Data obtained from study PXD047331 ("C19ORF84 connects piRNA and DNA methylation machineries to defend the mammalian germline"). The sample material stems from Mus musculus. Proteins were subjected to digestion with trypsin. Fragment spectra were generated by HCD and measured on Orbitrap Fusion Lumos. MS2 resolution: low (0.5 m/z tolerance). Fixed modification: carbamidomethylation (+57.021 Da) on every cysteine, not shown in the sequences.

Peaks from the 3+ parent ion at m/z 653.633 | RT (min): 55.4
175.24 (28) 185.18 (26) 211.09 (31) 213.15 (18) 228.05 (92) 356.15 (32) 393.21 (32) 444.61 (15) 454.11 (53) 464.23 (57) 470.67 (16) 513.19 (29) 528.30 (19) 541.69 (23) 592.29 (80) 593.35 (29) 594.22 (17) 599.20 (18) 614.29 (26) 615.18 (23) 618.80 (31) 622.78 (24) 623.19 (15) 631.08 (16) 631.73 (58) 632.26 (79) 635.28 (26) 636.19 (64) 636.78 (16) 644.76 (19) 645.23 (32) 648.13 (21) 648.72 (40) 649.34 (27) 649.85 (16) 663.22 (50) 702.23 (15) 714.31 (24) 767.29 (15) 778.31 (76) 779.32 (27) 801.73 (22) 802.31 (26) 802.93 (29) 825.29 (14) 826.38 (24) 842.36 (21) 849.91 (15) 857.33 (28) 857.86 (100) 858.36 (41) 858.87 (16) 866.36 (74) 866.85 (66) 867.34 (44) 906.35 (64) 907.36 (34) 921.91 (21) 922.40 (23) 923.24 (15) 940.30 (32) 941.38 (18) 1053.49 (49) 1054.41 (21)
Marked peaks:
m/z 393.21: y3
m/z 464.23: y4
m/z 592.29: y5
m/z 663.22: y6
m/z 778.31: y7
m/z 906.35: y8
m/z 454.11: y8++
m/z 702.23: y12++
m/z 767.29: y13++
m/z 802.31: y14++
m/z 866.36: y15++
m/z 228.05: b2
m/z 356.15: b3
m/z 940.30: b8
m/z 470.67: b8++
m/z 1053.49: b9
m/z 648.72: b11++
m/z 645.23: y6-H2O
m/z 211.09: b2-NH3
m/z 825.29: a7
m/z 593.35: y5 iso1
m/z 779.32: y7 iso1
m/z 907.36: y8 iso1
m/z 941.38: b8 iso1
m/z 1054.41: b9 iso1
Peptide call: VQQAEHCSIQDAQAAM(ox)R
Estimated confidence: almost certain, 99%
Mods: oxidation on M16; Bonds covered: 11 of 16; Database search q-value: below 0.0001; Protein: RNA exonuclease 4 (Rexo4, Q6PAQ4); Residues: 386-402; Protein's organism: Mus musculus; Precursor neutral mass: 1957.877 Da